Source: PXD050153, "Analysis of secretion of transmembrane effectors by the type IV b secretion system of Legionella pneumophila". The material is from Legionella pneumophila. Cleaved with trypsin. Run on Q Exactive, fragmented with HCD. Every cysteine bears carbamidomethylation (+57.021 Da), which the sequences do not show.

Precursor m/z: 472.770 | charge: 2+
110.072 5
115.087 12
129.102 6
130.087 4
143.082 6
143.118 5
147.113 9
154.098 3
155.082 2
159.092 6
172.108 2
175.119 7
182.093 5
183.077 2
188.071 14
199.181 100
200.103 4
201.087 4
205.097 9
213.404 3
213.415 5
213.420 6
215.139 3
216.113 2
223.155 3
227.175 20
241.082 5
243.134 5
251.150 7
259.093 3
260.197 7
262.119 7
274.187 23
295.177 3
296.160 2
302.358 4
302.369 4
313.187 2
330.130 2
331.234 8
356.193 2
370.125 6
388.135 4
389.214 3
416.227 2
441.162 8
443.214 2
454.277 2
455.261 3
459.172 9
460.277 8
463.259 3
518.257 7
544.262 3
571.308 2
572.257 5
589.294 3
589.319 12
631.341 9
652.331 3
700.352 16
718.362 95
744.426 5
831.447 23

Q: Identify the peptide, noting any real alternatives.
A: LIEEEALK
Confidence in the match: confident, 99%

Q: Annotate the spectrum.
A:
129.102  y1-H2O
130.087  y1-NH3
147.113  y1
183.077  int(EA-H2O)
199.181  a2
201.087  int(EA)
215.139  int(IE-CO)
227.175  b2
241.082  int(EE-H2O)
243.134  int(IE)
259.093  int(EE)
260.197  y2
330.130  int(EEA)
331.234  y3
370.125  int(EEE-H2O)
388.135  int(EEE)
416.227  y7²⁺
443.214  int(EEAL)
459.172  int(EEEA)
460.277  y4
571.308  y5-H2O
589.319  y5
700.352  y6-H2O
718.362  y6
831.447  y7

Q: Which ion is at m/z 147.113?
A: m/z 147.113 corresponds to y1, i.e. the last residue (K), charge 1+.

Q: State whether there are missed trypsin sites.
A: None were missed.